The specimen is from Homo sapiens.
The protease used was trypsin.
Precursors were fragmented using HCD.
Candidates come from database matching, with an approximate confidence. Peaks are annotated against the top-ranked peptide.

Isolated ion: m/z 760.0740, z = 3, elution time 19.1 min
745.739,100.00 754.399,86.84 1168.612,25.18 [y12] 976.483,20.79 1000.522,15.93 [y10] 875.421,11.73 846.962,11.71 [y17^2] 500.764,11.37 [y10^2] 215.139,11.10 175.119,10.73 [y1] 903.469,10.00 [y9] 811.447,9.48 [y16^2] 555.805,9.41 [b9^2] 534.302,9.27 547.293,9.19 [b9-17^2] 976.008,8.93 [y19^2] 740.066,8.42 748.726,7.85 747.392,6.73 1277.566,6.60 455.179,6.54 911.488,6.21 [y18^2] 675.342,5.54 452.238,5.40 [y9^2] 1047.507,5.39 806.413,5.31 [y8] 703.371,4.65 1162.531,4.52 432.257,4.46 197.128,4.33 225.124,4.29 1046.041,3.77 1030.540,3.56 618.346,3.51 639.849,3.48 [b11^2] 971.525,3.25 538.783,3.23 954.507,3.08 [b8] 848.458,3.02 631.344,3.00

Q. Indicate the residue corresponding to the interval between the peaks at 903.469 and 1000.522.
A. The interval measures 97.053 and matches proline (P), residue mass 97.053.

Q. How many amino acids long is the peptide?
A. 21 amino acid residues.

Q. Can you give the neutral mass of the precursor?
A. Mass (neutral) 2277.200 Da, computed as (m/z − 1.00728) × 3.

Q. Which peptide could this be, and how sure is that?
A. (carb)-KREEAPSLRPAPPPISGGGYR
Probability correct: 0.99

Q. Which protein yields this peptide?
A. Fibrinogen beta chain (FGB, P02675), residues 52 to 72.